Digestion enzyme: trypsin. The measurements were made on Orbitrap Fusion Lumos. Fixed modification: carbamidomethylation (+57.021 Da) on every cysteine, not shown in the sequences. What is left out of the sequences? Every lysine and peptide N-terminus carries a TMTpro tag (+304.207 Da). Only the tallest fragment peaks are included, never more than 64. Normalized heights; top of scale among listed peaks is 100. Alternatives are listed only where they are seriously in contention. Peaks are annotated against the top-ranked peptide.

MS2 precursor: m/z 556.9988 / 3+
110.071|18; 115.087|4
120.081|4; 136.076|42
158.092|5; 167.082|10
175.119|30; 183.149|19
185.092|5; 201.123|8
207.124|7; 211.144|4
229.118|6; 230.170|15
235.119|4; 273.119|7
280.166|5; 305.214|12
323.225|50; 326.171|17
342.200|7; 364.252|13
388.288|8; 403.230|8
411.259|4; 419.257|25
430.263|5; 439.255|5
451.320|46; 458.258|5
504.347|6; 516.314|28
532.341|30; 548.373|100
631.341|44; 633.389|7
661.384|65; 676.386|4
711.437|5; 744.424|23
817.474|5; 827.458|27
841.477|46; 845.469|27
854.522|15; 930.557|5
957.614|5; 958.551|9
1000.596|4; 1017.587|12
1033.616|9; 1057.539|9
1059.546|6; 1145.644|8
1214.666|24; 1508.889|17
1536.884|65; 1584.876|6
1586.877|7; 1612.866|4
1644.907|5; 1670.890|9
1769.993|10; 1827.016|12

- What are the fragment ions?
  imm(Y) (136.076); tag ion (305.214); b1 (419.257); y1 (451.320); a2 (504.347); b2 (532.341); y2 (548.373); a3 (633.389); b3 (661.384); y3 (711.437); a5 (817.474); b5-H2O (827.458); b5 (845.469); a6 (930.557); b6 (958.551)

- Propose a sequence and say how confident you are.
  NIEPSLYPK
ID confidence: 99%